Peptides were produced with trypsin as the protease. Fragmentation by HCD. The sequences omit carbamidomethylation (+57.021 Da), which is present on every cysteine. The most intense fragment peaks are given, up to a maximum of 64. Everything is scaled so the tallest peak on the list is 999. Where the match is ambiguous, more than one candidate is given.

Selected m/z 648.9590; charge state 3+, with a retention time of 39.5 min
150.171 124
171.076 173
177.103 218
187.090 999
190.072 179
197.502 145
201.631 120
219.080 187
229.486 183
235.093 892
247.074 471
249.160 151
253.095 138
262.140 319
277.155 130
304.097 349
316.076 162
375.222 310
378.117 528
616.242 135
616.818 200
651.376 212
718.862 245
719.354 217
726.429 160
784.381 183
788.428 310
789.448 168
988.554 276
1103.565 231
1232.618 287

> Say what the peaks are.
219.080: int MD-CO
235.093: a_2
247.074: int MD
249.160: int YI-CO
262.140: y_2
277.155: int YI
304.097: int DMG
375.222: y_3
378.117: b_3
616.818: y_10++
651.376: y_5
718.862: y_12++
784.381: y_13++
788.428: y_6
988.554: y_8
1103.565: y_9
1232.618: y_10

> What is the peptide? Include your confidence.
MMDMGFEDTVHYILDK (0.98)

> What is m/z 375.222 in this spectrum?
Assignment for m/z 375.222: y_3, i.e. the last 3 residues (LDK), charge 1+.

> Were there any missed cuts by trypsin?
Zero missed sites.